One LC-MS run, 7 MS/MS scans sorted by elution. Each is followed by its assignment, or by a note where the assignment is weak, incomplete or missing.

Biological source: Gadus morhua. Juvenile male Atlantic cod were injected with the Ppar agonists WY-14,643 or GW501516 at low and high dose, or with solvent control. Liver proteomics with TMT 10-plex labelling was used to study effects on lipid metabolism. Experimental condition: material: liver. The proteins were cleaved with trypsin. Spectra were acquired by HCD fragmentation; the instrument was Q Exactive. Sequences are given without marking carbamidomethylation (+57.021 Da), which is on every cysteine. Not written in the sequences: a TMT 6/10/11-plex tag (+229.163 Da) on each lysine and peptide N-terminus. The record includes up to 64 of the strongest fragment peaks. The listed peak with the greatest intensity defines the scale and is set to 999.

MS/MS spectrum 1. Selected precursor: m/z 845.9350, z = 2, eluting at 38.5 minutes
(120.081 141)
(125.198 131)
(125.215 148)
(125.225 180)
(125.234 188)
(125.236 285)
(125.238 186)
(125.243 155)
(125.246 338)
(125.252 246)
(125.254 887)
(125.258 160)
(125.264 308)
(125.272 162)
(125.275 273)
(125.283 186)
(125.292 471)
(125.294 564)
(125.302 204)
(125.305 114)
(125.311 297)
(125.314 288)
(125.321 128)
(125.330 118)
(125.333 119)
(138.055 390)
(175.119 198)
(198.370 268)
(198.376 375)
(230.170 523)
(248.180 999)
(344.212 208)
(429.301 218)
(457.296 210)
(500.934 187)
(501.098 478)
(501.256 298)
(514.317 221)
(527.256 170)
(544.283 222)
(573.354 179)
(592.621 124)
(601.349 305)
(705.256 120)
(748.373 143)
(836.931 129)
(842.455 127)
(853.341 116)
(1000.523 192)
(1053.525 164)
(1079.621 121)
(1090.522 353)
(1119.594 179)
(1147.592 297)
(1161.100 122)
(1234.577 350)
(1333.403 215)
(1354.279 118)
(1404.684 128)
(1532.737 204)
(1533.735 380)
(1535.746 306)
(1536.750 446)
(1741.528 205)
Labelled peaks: imm(F) at 120.081; y1+ at 175.119; intact tag at 230.170; b2+ at 344.212; a3+ at 429.301; b3+ at 457.296; b4+ at 514.317; y6-NH3+ at 527.256; y6+ at 544.283; a5+ at 573.354; b5+ at 601.349; y8+ at 748.373; prec-H2O++ at 836.931; b8+ at 842.455; b10+ at 1000.523; y12+ at 1090.522; a11+ at 1119.594; b11+ at 1147.592; y14+ at 1234.577; y16+ at 1404.684
Match: GGLGSP(+15.99)GATGFP(+15.99)GAAGR
Assignment confidence: 70%
Not ruled out: something unlisted, 30%

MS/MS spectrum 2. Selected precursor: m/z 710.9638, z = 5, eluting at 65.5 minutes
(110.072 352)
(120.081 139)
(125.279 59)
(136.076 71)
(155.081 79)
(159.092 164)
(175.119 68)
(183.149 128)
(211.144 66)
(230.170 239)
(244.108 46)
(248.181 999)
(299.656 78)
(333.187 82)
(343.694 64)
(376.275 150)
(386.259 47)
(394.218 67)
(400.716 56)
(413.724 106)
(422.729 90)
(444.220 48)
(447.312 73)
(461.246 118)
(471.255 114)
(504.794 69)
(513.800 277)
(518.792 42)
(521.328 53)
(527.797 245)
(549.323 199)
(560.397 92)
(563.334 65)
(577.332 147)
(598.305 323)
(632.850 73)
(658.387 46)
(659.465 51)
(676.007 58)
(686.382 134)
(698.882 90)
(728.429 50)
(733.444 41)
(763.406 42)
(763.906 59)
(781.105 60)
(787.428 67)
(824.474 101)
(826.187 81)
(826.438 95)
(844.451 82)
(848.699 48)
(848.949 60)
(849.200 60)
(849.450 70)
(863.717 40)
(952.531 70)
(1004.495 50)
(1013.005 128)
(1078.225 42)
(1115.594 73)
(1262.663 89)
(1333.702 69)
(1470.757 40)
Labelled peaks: imm(H) at 110.072; imm(F) at 120.081; imm(Y) at 136.076; GP internal at 155.081; imm(W) at 159.092; y1+ at 175.119; PI-CO internal at 183.149; PI internal at 211.144; intact tag at 230.170; WG internal at 244.108; y5++ at 299.656; y3+ at 333.187; b4++ at 343.694; b2+ at 386.259; b5++ at 394.218; b6-H2O++ at 413.724; b6++ at 422.729; y4-NH3+ at 444.220; y4+ at 461.246; b7++ at 471.255; b8-H2O++ at 518.792; a3+ at 521.328; b8++ at 527.797; b3+ at 549.323; b9++ at 577.332; y5+ at 598.305; a4+ at 658.387; b4+ at 686.382; b11++ at 698.882; b12++ at 763.406; b12++ 13C at 763.906; b5+ at 787.428; y7+ at 824.474; b6-H2O+ at 826.438; b6+ at 844.451; y8+ at 952.531; y18-NH3++ at 1004.495; y18++ at 1013.005; y9+ at 1115.594; y10+ at 1262.663; y11+ at 1333.702; y12+ at 1470.757
Match: VGYHTGPIVWGEPGTNGQHAFYQLIHQGTR via the M+1 peak
Assignment confidence: 90%
Not ruled out: VGYHTGPIVWGEPGTN(+0.98)GQHAFYQLIHQGTR, 5%

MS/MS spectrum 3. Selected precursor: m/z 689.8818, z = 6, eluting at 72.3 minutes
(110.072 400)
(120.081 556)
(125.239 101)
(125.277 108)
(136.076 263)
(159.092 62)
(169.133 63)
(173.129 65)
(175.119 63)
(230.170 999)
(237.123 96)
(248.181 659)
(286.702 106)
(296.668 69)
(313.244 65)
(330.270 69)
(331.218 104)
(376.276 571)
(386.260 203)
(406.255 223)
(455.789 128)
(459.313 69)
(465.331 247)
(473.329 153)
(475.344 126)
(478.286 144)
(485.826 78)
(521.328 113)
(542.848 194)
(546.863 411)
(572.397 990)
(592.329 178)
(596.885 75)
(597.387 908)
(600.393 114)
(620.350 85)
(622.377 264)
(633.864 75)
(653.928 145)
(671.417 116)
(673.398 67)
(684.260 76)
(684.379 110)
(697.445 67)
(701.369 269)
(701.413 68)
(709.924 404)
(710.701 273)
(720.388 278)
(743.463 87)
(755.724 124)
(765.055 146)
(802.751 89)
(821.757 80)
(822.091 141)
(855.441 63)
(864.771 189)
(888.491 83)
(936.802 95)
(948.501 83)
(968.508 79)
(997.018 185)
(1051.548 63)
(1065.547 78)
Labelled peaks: imm(H) at 110.072; imm(F) at 120.081; imm(Y) at 136.076; intact tag at 230.170; y3++ at 286.702; b1+ at 331.218; y1+ at 376.276; y4++ at 465.331; y2+ at 475.344; b2+ at 478.286; YK internal at 521.328; y5++ at 546.863; y3+ at 572.397; b3+ at 592.329; y6++ at 597.387; EIK internal at 600.393; TYK internal at 622.377; y7++ at 653.928; y8++ at 697.445; b8-NH3++ at 701.413; b8++ at 709.924; b14+++ at 710.701; b4+ at 720.388; b15+++ at 765.055; b16+++ at 802.751; b17+++ at 821.757; b17+++ 13C at 822.091; b18+++ at 864.771; b11++ at 888.491; b6+ at 948.501; b12++ at 968.508; b13++ at 997.018; b14++ at 1065.547
Match: TFNQVEIKPEMCGHYLGEFSITYKPVK via the M+2 peak
Assignment confidence: 99%

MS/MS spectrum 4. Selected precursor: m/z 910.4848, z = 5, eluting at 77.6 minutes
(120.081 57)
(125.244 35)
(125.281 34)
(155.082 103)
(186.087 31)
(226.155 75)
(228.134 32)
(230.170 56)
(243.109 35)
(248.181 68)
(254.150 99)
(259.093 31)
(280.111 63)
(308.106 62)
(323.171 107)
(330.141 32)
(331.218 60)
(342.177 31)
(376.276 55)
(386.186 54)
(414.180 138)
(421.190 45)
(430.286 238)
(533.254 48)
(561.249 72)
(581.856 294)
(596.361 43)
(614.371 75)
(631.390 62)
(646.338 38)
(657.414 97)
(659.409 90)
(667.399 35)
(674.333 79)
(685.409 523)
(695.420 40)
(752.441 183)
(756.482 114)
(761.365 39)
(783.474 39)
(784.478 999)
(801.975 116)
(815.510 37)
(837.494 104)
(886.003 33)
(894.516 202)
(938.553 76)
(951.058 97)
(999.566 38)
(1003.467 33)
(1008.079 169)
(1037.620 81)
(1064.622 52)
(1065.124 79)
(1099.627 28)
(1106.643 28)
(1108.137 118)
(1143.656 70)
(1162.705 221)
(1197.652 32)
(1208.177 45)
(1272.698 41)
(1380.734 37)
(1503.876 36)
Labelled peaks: imm(F) at 120.081; PG internal at 155.082; GQ internal at 186.087; LN internal at 228.134; intact tag at 230.170; NQ internal at 243.109; VPG internal at 254.150; EE internal at 259.093; CF-CO internal at 280.111; CF internal at 308.106; SGGQ internal at 330.141; b1+ at 331.218; NLN internal at 342.177; y1+ at 376.276; PGVC internal at 414.180; CFL internal at 421.190; b2+ at 430.286; PGVCF internal at 561.249; y7++ at 581.856; b4-H2O+ at 596.361; b4+ at 614.371; y8++ at 631.390; a5+ at 657.414; y3+ at 659.409; b5-H2O+ at 667.399; PGVCFL internal at 674.333; b5+ at 685.409; y9++ at 695.420; y10++ at 752.441; a6+ at 756.482; b6+ at 784.478; y11++ at 801.975; y4+ at 815.510; y12++ at 837.494; y13-NH3++ at 886.003; y13++ at 894.516; b8+ at 938.553; y14++ at 951.058; y15-NH3++ at 999.566; y15++ at 1008.079; b9+ at 1037.620; y16++ at 1064.622; y16++ 13C at 1065.124; y17-NH3++ at 1099.627; y17++ at 1108.137; y18++ at 1143.656; y7+ at 1162.705; b10+ at 1197.652; y19++ at 1208.177; y20++ at 1272.698; y22++ at 1380.734; y10+ at 1503.876
Match: TVPSAVPGVCFLSGGQSEEEASLNLNAVNQVPLHRPWK via the M+2 peak
Assignment confidence: 95%

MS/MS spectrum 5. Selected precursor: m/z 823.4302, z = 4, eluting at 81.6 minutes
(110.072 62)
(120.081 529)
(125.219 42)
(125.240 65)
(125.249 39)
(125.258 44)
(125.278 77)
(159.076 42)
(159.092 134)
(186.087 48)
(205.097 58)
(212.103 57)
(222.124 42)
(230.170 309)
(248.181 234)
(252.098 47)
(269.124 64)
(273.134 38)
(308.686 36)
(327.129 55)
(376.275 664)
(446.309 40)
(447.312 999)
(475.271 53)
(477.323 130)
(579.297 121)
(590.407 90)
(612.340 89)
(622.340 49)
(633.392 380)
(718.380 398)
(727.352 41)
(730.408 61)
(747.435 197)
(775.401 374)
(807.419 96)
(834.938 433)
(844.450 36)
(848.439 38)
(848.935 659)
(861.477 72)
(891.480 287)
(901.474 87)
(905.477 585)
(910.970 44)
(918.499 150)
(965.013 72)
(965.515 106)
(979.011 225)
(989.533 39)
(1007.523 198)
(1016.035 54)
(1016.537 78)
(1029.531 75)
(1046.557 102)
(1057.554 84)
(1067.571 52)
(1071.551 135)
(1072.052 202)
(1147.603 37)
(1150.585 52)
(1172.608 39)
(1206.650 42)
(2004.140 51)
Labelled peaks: imm(F) at 120.081; GT internal at 159.076; imm(W) at 159.092; GQ internal at 186.087; FG internal at 205.097; intact tag at 230.170; y3-NH3++ at 308.686; PDN internal at 327.129; y1+ at 376.275; y2+ at 447.312; b3+ at 475.271; b9++ at 612.340; b4+ at 622.340; y3+ at 633.392; b11++ at 718.380; y4-NH3+ at 730.408; y4+ at 747.435; b12++ at 775.401; b6+ at 807.419; y5-NH3+ at 844.450; b13++ at 848.935; y5+ at 861.477; y6-NH3+ at 901.474; b14++ at 905.477; y6+ at 918.499; b15++ at 979.011; y7+ at 989.533; b16++ at 1007.523; y8-NH3+ at 1029.531; y8+ at 1046.557; b8+ at 1067.571; b17++ at 1071.551; b17++ 13C at 1072.052; y9+ at 1147.603; b19++ at 1150.585; b9-NH3+ at 1206.650
Match: SGTFGQLFRPDNFIFGQTGAGNNWAK via the M+2 peak
Assignment confidence: 99%

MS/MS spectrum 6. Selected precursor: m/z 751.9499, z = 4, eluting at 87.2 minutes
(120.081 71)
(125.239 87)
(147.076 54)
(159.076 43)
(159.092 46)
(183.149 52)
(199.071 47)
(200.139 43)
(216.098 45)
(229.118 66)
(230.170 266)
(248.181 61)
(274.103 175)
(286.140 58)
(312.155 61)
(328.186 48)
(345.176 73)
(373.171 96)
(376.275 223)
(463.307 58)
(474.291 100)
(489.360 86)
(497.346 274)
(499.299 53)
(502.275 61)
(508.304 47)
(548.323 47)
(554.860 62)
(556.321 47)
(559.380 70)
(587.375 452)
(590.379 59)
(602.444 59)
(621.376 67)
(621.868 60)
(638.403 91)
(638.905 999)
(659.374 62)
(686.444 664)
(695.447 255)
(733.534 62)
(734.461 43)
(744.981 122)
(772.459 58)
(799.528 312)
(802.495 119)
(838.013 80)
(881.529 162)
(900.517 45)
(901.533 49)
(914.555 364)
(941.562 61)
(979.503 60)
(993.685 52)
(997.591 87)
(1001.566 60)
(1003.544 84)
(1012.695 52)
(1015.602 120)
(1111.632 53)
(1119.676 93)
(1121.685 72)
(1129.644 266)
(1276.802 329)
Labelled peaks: imm(F) at 120.081; SA internal at 159.076; TN internal at 216.098; LD internal at 229.118; intact tag at 230.170; SAD internal at 274.103; ADV internal at 286.140; VLD internal at 328.186; SADV internal at 373.171; y1+ at 376.275; b2+ at 474.291; y4++ at 497.346; y5++ at 554.860; a3+ at 559.380; b3+ at 587.375; y6++ at 590.379; y7++ at 638.905; b4+ at 686.444; y8++ at 695.447; y2+ at 733.534; y9++ at 744.981; b5+ at 799.528; y10++ at 802.495; y11++ at 838.013; y12++ at 881.529; PADFLK internal at 901.533; b6+ at 914.555; y4+ at 993.685; b7-H2O+ at 997.591; b7+ at 1015.602; b8-H2O+ at 1111.632; b8+ at 1129.644; y7+ at 1276.802
Match: PFIVLDTNISADVLPADFLKK via the M+1 peak
Assignment confidence: 99%

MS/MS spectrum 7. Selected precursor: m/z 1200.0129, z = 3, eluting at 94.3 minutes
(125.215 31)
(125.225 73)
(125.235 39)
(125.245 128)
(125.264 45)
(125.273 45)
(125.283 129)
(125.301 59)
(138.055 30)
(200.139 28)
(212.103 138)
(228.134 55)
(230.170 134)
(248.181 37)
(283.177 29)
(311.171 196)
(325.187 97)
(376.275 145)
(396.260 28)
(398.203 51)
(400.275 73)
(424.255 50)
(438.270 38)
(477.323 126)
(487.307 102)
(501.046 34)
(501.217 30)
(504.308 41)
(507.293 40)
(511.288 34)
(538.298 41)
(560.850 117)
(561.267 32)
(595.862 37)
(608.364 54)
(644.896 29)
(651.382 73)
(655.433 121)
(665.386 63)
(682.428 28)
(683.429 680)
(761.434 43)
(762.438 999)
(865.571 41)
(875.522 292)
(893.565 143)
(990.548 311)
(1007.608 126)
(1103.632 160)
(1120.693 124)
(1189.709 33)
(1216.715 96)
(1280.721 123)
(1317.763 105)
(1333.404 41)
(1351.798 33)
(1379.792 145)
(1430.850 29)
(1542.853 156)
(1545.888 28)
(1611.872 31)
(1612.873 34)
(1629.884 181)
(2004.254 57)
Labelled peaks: IN-CO internal at 200.139; PN internal at 212.103; IN internal at 228.134; intact tag at 230.170; PNV internal at 311.171; PIN internal at 325.187; y1+ at 376.275; SPNV internal at 398.203; b2+ at 400.275; VPIN internal at 424.255; PINL internal at 438.270; y2+ at 477.323; b3+ at 487.307; PNVLN internal at 538.298; y3+ at 608.364; PNVLNL internal at 651.382; a5+ at 655.433; y4+ at 665.386; b5+ at 683.429; y5+ at 762.438; a7+ at 865.571; y6+ at 875.522; b7+ at 893.565; y7+ at 990.548; b8+ at 1007.608; y8+ at 1103.632; b9+ at 1120.693; y9+ at 1216.715; b10+ at 1280.721; y10+ at 1317.763; a11+ at 1351.798; b11+ at 1379.792; y11+ at 1430.850; b12+ at 1542.853; b13-H2O+ at 1611.872; b13-NH3+ at 1612.873; b13+ at 1629.884
Match: GISPVPINLCVYSPNVLNLTLIDLPGMTK via the M+1 peak
Assignment confidence: 98%